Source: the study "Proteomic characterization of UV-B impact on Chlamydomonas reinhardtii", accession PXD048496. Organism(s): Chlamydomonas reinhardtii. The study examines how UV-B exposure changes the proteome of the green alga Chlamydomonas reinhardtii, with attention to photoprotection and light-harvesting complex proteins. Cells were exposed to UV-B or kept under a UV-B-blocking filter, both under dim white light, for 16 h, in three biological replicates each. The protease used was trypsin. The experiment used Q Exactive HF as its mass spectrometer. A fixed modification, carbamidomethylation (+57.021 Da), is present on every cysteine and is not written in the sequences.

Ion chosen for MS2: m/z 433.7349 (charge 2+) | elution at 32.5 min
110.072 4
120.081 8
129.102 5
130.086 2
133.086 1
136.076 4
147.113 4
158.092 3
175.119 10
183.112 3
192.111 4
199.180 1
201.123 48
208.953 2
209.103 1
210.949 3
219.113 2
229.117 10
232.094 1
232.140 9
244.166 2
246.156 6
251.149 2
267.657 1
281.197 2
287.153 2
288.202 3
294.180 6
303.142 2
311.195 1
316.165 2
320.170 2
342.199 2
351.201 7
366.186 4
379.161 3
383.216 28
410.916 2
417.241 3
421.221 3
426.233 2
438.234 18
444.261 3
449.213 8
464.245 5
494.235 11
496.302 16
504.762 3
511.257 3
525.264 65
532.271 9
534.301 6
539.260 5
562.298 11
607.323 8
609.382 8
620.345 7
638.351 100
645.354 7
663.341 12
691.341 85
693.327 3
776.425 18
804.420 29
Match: DLLSSGFK
Probability: 0.99
Mods: none; Monoisotopic mass: 865.4545 Da; Error: +0.8 ppm; Intensity explained: 43%; Source protein: Uncharacterized protein (CHLRE_02g081250v5, A0A2K3E0L8)
Peaks accounted for: 147.113 y1 | 294.180 y2 | 351.201 y3 | 438.234 y4 | 525.264 y5 | 638.351 y6 | 229.117 b2 | 342.199 b3 | 129.102 y1-H2O | 130.086 y1-NH3 | 201.123 a2 | 232.094 SSG internal | 379.161 SSGF internal | 120.081 Imm-F
Probable second peptide in the scan: YRELELIHAR/3 at m/z 433.91, with 175.119 y1 | 246.156 y2 | 320.170 b2 | 383.216 y3 | 449.213 b3 | 562.298 b4 | 609.382 y5 | 691.341 b5 | 804.420 b6